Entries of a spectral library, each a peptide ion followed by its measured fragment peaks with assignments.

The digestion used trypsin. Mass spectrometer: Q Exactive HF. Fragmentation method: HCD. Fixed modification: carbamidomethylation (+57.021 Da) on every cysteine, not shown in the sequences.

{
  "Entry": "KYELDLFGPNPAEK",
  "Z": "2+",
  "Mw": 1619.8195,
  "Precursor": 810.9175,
  "mz_array": [120.081, 129.103, 136.076, 147.113, 199.182, 208.903, 208.927, 252.528, 292.166, 302.091, 444.250, 628.379, 649.318, 681.162, 712.362, 761.956, 762.451, 859.428, 909.465, 972.528, 1088.526, 1329.666, 1492.731],
  "intensity_array": [865, 5562, 3480, 1311, 971, 2188, 7524, 777, 1261, 4853, 2090, 1177, 944, 934, 4023, 4760, 10000, 3371, 1092, 1488, 891, 956, 1184],
  "label": ["immonium F", "y1-H2O", "immonium Y", "y1", "", "", "", "", "b2", "", "y4", "", "b5", "", "y7", "", "", "y8", "b7", "", "", "y12", "y13"]
}
Chance of being right: 99%

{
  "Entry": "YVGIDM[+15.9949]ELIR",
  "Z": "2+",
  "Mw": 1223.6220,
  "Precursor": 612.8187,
  "mz_array": [120.080, 129.102, 132.077, 136.076, 143.118, 148.060, 173.128, 175.119, 185.128, 199.180, 219.097, 227.175, 235.144, 243.108, 263.139, 288.203, 298.212, 302.082, 320.160, 340.259, 405.251, 411.298, 453.702, 573.311, 677.369, 702.346, 728.394, 766.423, 792.387, 815.435, 867.471, 886.472, 898.502, 906.419, 962.499, 982.499, 997.572, 999.552, 1061.574, 1125.569],
  "intensity_array": [811, 482, 399, 7778, 388, 383, 338, 1423, 349, 2130, 505, 2313, 10000, 320, 2316, 314, 964, 2296, 1477, 478, 312, 387, 412, 446, 351, 1891, 1133, 1456, 1978, 1656, 385, 2050, 4070, 403, 6841, 416, 298, 1504, 358, 274],
  "label": ["", "", "", "immonium Y", "", "", "", "y1", "", "internal-LI-CO", "", "internal-LI", "a2", "", "b2", "y2", "", "", "b3", "", "", "", "", "", "y5", "", "y6-CH4SO", "", "y6", "", "", "", "y8-CH4SO", "", "y8", "", "y9-CH4SO", "", "y9", ""]
}
Chance of being right: 99%

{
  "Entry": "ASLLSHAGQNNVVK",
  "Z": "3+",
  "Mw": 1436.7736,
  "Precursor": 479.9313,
  "mz_array": [113.071, 129.102, 130.087, 131.082, 136.076, 147.112, 159.076, 173.128, 183.113, 201.123, 207.113, 208.851, 225.098, 229.118, 235.108, 246.181, 254.150, 279.969, 302.105, 310.178, 338.180, 367.198, 471.273, 478.228, 483.759, 495.257, 527.273, 531.324, 574.809, 583.825, 584.318, 610.284, 640.356, 675.366, 683.873, 723.367, 731.443, 758.411, 794.408, 829.450],
  "intensity_array": [269, 923, 381, 1252, 10000, 865, 1230, 432, 222, 1218, 5859, 2328, 401, 299, 2402, 851, 423, 679, 870, 337, 219, 741, 1028, 394, 1251, 1335, 1219, 440, 263, 1484, 667, 1398, 933, 225, 781, 4600, 885, 767, 2544, 1226],
  "label": ["", "y1-H2O", "y1-NH3", "a2", "", "y1", "b2", "y3++", "", "", "", "", "", "", "", "y2", "b3-H2O", "", "", "", "internal-LSH", "", "", "", "y9++", "", "y10++", "", "y11-H2O++", "", "", "", "y12++", "y13-NH3++", "y13++", "", "", "y7", "", "y8"]
}
Chance of being right: 99%

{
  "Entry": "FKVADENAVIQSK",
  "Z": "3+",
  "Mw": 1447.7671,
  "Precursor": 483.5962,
  "mz_array": [120.081, 129.102, 131.118, 136.075, 143.118, 147.113, 156.077, 171.113, 175.119, 185.165, 193.097, 209.469, 216.135, 225.123, 234.145, 238.147, 242.149, 246.127, 276.171, 287.681, 302.099, 344.192, 345.177, 362.202, 385.255, 418.739, 465.238, 475.288, 499.297, 561.302, 574.355, 599.806, 631.359, 645.392, 690.343, 692.301, 726.425, 804.390, 854.483, 875.424],
  "intensity_array": [2368, 4136, 1447, 861, 5132, 469, 1296, 1417, 426, 455, 853, 1556, 812, 438, 3677, 407, 1857, 721, 1018, 435, 894, 1260, 1560, 2157, 408, 1350, 1801, 10000, 461, 817, 3784, 887, 422, 1659, 939, 796, 5659, 1099, 415, 1099],
  "label": ["immonium F", "y1-H2O", "", "", "internal-VA-CO", "y1", "", "internal-VA", "", "", "", "", "y2-H2O", "", "y2", "y4++", "internal-IQ", "", "b2", "y5++", "", "y3-H2O", "y3-NH3", "y3", "", "", "", "y4", "", "b5", "y5", "b11-NH3++", "", "y6", "b6", "", "", "b7", "", "b8"]
}
Chance of being right: 99%